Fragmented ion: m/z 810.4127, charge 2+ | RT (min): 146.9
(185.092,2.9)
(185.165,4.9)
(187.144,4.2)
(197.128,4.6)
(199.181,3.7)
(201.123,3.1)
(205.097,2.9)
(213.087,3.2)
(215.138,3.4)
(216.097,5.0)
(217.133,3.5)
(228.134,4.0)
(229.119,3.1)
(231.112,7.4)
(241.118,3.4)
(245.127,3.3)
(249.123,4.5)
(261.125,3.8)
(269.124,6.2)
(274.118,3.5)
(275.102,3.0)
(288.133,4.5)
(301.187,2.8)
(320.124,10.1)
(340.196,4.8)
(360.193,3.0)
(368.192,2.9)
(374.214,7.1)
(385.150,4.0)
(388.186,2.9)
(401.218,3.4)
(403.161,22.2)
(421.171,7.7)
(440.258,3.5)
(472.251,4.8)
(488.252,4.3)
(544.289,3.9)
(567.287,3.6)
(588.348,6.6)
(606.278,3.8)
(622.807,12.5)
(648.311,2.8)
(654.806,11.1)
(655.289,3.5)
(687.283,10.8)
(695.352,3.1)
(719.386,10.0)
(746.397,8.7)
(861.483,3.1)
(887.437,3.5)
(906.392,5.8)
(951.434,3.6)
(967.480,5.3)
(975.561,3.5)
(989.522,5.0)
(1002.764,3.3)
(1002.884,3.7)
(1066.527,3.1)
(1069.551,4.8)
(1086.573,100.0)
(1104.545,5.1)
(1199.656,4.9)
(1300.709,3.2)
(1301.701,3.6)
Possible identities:
1) DGFTLPGNVMTIGAAR 0.90
Molecular formula: C70H114N20O22S | Mass error: -1.8 ppm | Matched intensity: 53% | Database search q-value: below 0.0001 | Protein: Putative ABC transporter ATP-binding protein CT0391 (CT0391, Q8KFD6) | Location: 258-273 | Organism: Chlorobaculum tepidum | Neutral mass: 1618.811 Da
Matched peaks:
187.144 internal TL-CO
197.128 internal TL-H2O
205.097 internal GF
215.138 internal TL
231.112 internal FT-H2O
249.123 internal FT
269.124 internal PGN
320.124 b(3)
368.192 internal PGNV
374.214 y(4)
401.218 y(8)-NH3²⁺
403.161 b(4)-H2O
421.171 b(4)
588.348 y(6)
719.386 y(7)
989.522 y(10)
1069.551 y(11)-NH3
1086.573 y(11)
1199.656 y(12)
1300.709 y(13)

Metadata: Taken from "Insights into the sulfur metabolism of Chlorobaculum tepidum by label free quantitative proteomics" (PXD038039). The sample derives from Chlorobaculum tepidum TLS. The sample: material: whole cell lysate; time: 20 hours post incubation. The proteins underwent trypsin digestion. Fragmentation mode: HCD.